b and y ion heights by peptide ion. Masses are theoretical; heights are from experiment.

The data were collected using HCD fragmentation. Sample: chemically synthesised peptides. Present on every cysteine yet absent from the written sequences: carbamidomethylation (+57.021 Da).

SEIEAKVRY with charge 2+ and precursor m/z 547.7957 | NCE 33
182.081 2 y1
217.082 100 b2
318.695 8 y5 2+
330.166 17 b3
338.182 10 y2
383.216 11 y6 2+
437.251 18 y3
439.758 57 y7 2+
457.259 8 b8 2+
459.209 7 b4
504.280 8 y8 2+
530.246 1 b5
565.346 24 y4
636.383 60 y5
765.425 69 y6
878.509 34 y7

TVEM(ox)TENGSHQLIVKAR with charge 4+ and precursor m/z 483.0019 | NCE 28
175.119 9 y1
201.123 68 b2
237.163 2 y4 2+
246.156 7 y2
293.705 2 y5 2+
370.224 2 y10 3+
374.251 16 y3
408.239 11 y11 3+
414.277 3 y7 2+
451.253 3 y12 3+
473.319 35 y4
477.201 2 b4
482.806 14 y8 2+
484.935 34 y13 3+
526.322 13 y9 2+
533.947 19 y14 3+
554.833 49 y10 2+
576.961 34 y15 3+
586.404 26 y5
609.984 3 y16 3+
611.854 98 y11 2+
676.376 40 y12 2+
699.488 20 y6
726.900 100 y13 2+
800.417 11 y14 2+
827.546 12 y7
864.939 2 y15 2+

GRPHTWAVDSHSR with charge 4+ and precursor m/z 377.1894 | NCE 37
175.119 40 y1
200.109 49 y3 2+
214.130 26 b2
224.624 19 b4 2+
243.625 23 y4 2+
262.151 100 y2
275.148 12 b5 2+
301.138 7 y5 2+
350.672 3 y6 2+
368.188 12 b6 2+
399.210 29 y3
403.706 9 b7 2+
448.242 41 b4
453.241 2 b8 2+
486.242 65 y4
549.289 13 b5
601.269 55 y5
700.337 18 y6
771.374 26 y7
806.406 4 b7

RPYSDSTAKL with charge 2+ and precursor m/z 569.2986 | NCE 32
132.102 3 y1
254.161 2 b2
260.197 28 y2
310.145 1 b5 2+
331.234 4 y3
417.224 2 b3
503.751 3 b9 2+
504.257 4 b4
519.314 5 y5
619.283 22 b5
706.315 9 b6
807.363 35 b7
878.400 100 b8
981.489 2 y9
1006.495 6 b9

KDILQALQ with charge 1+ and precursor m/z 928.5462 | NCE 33
147.076 59 y1
244.129 56 b2
260.160 36 y2
331.198 9 y3
357.213 72 b3
459.256 19 y4
470.297 55 b4
572.340 5 y5
598.356 56 b5
669.393 100 b6
782.477 82 b7

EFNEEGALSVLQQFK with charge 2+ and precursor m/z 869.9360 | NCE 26
147.113 9 y1
277.118 10 b2
294.181 17 y2
391.161 15 b3
422.240 19 y3
520.204 16 b4
550.298 28 y4
649.246 10 b5
663.382 47 y5
706.268 3 b6
731.880 6 y13 2+
762.451 26 y6
777.305 11 b7
805.415 1 y14 2+
849.483 98 y7
890.389 8 b8
962.567 61 y8
977.421 4 b9
1033.604 23 y9
1076.490 2 b10
1090.625 100 y10
1189.573 2 b11
1219.668 48 y11
1317.632 2 b12
1348.711 17 y12
1445.691 3 b13
1462.754 11 y13